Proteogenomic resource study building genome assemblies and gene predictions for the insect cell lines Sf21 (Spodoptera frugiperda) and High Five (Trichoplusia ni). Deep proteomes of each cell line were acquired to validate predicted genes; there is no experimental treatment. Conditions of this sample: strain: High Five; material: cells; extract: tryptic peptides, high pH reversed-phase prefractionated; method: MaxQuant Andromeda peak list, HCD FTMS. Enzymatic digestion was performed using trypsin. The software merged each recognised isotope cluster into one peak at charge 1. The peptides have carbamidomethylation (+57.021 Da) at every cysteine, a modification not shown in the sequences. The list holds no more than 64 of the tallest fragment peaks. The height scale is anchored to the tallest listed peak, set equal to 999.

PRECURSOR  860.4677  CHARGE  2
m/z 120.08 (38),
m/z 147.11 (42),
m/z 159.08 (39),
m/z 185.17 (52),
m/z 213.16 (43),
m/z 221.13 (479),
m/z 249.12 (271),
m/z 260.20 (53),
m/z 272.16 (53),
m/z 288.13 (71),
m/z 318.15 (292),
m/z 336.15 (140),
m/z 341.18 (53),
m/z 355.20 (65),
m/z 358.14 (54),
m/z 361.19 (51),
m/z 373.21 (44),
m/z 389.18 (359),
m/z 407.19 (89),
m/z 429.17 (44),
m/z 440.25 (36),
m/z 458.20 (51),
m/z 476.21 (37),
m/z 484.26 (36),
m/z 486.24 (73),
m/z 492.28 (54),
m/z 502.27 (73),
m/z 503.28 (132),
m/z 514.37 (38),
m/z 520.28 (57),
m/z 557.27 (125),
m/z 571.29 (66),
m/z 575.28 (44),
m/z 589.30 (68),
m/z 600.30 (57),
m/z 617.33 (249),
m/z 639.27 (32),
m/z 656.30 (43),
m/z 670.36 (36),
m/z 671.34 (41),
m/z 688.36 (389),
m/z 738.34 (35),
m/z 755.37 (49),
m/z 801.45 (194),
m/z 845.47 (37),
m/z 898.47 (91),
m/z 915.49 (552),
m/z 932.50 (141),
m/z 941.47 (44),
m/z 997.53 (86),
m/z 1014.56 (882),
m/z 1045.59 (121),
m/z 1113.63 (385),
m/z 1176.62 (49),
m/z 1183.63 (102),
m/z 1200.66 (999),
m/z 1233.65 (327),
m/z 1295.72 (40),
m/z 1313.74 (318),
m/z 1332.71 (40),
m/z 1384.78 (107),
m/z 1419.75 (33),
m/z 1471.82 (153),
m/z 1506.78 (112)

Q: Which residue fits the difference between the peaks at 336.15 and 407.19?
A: The gap is 71.04, which matches alanine (A), residue mass 71.04.

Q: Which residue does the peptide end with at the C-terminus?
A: K, lysine.

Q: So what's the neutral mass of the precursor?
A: The expression (m/z − 1.00728) × 2 evaluates to 1718.921 Da.

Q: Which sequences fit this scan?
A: TFSALSVVNLANNEIK [99%]

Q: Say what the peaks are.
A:
* 147.11 = y1 +K
* 260.20 = y2 +I
* 503.28 = y4 +NE
* 617.33 = y5 +N
* 688.36 = y6 +A
* 801.45 = y7 +L
* 915.49 = y8 +N
* 1014.56 = y9 +V
* 1113.63 = y10 +V
* 1200.66 = y11 +S
* 1313.74 = y12 +L
* 1384.78 = y13 +A
* 1471.82 = y14 +S
* 249.12 = b2 +TF
* 336.15 = b3 +S
* 407.19 = b4 +A
* 520.28 = b5 +L
* 600.30 = y5-NH3
* 670.36 = y6-H2O
* 671.34 = y6-NH3
* 898.47 = y8-NH3
* 997.53 = y9-NH3
* 1183.63 = y11-NH3
* 318.15 = b3-H2O
* 389.18 = b4-H2O
* 502.27 = b5-H2O
* 589.30 = b6-H2O
* 221.13 = a2
* 492.28 = a5
* 159.08 = internal SA
* 272.16 = internal SAL
* 358.14 = internal NNE
* 429.17 = internal ANNE
* 120.08 = F immonium